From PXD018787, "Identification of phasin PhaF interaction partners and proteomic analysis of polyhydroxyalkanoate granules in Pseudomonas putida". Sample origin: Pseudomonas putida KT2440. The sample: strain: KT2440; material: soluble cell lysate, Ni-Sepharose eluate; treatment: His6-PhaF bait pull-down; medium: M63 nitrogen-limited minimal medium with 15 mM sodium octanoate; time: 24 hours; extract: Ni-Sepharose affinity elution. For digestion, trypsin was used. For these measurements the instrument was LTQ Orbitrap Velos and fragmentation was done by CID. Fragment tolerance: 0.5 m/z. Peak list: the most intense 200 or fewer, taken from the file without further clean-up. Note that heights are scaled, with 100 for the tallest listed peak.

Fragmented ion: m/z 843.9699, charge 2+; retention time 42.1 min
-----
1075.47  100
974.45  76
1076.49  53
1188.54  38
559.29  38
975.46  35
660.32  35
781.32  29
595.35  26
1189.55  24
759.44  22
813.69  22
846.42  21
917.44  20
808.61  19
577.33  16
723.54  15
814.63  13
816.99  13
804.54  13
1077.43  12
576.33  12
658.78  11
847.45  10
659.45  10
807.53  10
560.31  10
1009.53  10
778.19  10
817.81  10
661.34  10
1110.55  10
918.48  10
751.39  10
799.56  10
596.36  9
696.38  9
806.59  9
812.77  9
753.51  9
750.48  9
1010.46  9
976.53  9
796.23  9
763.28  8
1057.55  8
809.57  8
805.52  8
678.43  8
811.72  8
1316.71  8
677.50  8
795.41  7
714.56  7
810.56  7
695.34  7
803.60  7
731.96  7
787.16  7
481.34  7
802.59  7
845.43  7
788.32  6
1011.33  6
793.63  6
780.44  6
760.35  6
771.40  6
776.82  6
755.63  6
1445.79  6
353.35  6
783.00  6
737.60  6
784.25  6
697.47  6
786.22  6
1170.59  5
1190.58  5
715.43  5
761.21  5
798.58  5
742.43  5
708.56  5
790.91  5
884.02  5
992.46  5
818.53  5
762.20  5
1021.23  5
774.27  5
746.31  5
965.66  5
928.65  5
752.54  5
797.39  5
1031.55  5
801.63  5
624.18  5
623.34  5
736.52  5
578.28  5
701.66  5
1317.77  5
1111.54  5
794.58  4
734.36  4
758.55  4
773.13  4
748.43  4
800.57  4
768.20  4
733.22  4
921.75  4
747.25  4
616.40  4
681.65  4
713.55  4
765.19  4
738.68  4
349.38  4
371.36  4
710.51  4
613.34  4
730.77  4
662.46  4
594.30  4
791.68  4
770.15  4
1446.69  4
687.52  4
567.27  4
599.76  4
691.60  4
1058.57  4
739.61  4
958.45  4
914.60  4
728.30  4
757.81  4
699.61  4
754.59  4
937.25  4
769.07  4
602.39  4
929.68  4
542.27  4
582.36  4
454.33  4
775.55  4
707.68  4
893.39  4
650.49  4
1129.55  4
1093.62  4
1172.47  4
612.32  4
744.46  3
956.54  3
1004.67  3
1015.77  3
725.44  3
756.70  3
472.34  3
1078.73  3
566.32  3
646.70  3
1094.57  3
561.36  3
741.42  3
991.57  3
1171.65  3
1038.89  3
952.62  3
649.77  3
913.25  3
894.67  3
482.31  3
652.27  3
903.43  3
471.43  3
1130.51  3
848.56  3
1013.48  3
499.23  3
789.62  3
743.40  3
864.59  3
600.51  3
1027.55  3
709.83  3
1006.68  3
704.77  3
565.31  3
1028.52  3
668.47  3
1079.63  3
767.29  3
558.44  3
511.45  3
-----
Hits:
1. QIEKLTGASVTPISSR, very high
Mods: none; Molecular formula: C72H127N21O25; Error: -3.5 ppm; Protein: Polyhydroxyalkanoate granule-associated protein GA2 (PP_5007, Q88D21); Protein positions: 127-142; Protein's organism: Pseudomonas putida; Neutral mass: 1685.925 Da
Peak annotations: 559.29 (y5); 660.32 (y6); 759.44 (y7); 846.42 (y8); 917.44 (y9); 974.45 (y10); 1075.47 (y11); 1188.54 (y12); 1316.71 (y13); 658.78 (y13++); 1445.79 (y14); 723.54 (y14++); 499.23 (b4); 612.32 (b5); 1027.55 (b10); 542.27 (y5-NH3); 741.42 (y7-H2O); 1057.55 (y11-H2O); 1170.59 (y12-H2O); 594.30 (b5-H2O); 595.35 (b5-NH3); 695.34 (b6-H2O); 696.38 (b6-NH3); 753.51 (b7-NH3); 1009.53 (b10-H2O); 1110.55 (b11-H2O); 560.31 (y5 13C); 596.36 (b5-NH3 13C); 661.34 (y6 13C); 697.47 (b6-NH3 13C); 754.59 (b7-NH3 13C); 760.35 (y7 13C); 847.45 (y8 13C); 918.48 (y9 13C); 975.46 (y10 13C); 1076.49 (y11 13C); 1189.55 (y12 13C); 1317.77 (y13 13C); 1446.69 (y14 13C)